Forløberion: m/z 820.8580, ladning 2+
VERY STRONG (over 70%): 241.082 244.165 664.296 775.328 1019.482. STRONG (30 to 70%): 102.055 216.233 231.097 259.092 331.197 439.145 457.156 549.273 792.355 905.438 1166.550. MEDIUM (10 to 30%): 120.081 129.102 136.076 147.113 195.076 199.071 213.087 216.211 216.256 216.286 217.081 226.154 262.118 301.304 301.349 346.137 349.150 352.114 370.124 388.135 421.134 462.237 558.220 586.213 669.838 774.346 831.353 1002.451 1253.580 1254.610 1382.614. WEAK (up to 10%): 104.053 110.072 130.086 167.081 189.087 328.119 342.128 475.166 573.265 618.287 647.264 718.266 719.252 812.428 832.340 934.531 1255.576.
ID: EEESFNIQN(deam)SMSPK - high, 99%
Modifications: deamidation on N9; Calculated monoisotopic mass: 1639.7036 Da; Intensity explained: 76%; Bond coverage: 12 of 13; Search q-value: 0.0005; Protein match: Chondroitin sulfate proteoglycan 5 (Cspg5, Q71M36); Residues: 532-545; Observed mass: 1639.701 Da; Residues the ladder does not order: none
Fragment assignments:
* 664.30 = y6+
* 244.17 = y2+
* 241.08 = b2-H2O+
* 775.33 = y7-NH3+
* 1019.48 = y9+
* 792.36 = y7+
* 549.27 = y5+
* 905.44 = y8+
* 259.09 = b2+
* 331.20 = y3+
* 102.06 = a1+
* 231.10 = a2+
* 457.16 = b4-H2O+
* 1166.55 = y10+
* 120.08 = Imm-F
* 774.35 = y7-H2O+
* 1253.58 = y11+
* 147.11 = y1+
* 370.12 = b3-H2O+
* 129.10 = y1-H2O+
* 199.07 = int. ES-H2O
* 217.08 = int. ES
* 462.24 = y4+
* 1002.45 = y9-NH3+
* 831.35 = b7-H2O+
* 388.14 = b3+
* 262.12 = int. FN
* 1382.61 = y12+
* 226.15 = y2-H2O+
* 349.15 = int. SFN
* 719.25 = b6-NH3+
* 475.17 = b4+
* 618.29 = y11-H2O++
* 832.34 = b7-NH3+
* 189.09 = int. ES-CO
* 718.27 = b6-H2O+
* 647.26 = y6-NH3+
* 130.09 = y1-NH3+
* 104.05 = Imm-M

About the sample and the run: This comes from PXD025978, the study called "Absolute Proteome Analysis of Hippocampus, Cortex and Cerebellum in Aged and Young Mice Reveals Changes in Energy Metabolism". Sample species: Mus musculus. Digestion was done with trypsin. Fragmentation: HCD; instrument: Q Exactive HF.